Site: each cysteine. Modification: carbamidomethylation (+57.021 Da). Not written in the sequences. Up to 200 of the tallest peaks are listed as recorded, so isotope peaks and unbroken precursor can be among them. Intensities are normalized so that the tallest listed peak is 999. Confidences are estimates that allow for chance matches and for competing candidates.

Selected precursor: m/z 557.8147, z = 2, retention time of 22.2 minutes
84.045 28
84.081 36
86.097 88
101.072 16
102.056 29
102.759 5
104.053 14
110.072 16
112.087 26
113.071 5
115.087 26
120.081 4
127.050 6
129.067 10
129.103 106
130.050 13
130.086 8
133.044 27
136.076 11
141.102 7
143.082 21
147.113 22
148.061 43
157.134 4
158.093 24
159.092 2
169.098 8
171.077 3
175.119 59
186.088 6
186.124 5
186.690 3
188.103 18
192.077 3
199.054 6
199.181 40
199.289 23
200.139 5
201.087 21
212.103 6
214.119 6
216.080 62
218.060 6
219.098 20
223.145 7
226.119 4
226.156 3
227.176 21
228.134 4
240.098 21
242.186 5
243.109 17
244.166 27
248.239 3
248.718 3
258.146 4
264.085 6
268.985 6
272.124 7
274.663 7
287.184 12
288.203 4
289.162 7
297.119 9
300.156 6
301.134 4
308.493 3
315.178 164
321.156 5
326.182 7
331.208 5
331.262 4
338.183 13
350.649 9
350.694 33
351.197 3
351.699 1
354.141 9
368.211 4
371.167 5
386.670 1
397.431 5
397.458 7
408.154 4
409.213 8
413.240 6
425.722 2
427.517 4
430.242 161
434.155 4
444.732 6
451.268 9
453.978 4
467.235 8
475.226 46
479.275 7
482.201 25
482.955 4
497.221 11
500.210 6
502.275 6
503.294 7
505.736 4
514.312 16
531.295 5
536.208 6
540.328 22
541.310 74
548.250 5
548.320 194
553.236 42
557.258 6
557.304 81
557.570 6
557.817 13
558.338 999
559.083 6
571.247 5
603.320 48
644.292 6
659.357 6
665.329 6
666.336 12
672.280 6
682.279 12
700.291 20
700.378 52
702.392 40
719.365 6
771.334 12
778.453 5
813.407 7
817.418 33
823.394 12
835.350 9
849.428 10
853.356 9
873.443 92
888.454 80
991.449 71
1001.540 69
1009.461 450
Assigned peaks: 84.05 is E-H2O immonium, 84.08 is K-NH3 immonium, 86.10 is L/I immonium, 102.06 is E immonium, 112.09 is R-NH3 immonium, 158.09 is y1-NH3, 175.12 is y1, 199.18 is a2, 227.18 is b2, 289.16 is y2, 409.21 is y7++, 413.24 is b4, 444.73 is y8++, 475.23 is y4, 557.82 is precursor++, 603.32 is y5, 702.39 is y6, 817.42 is y7, 888.45 is y8, 1001.54 is y9
Best match: ILADVKGENR
Estimated probability: 0.99
Formula: C47H83N15O16
Mass error: +0.6 ppm
Matched intensity: 17%
Bond coverage: 8 of 9
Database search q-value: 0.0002
Order taken from the database: G7-E8

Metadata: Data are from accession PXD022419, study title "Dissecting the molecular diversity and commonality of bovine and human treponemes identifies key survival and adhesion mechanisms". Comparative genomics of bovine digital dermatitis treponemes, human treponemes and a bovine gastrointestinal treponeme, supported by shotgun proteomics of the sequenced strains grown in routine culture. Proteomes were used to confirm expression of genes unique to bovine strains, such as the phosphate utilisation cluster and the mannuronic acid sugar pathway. Recorded for this sample: organism: Treponema phagedenis; material: cell pellet. enzyme=trypsin. Spectrometer: Q Exactive.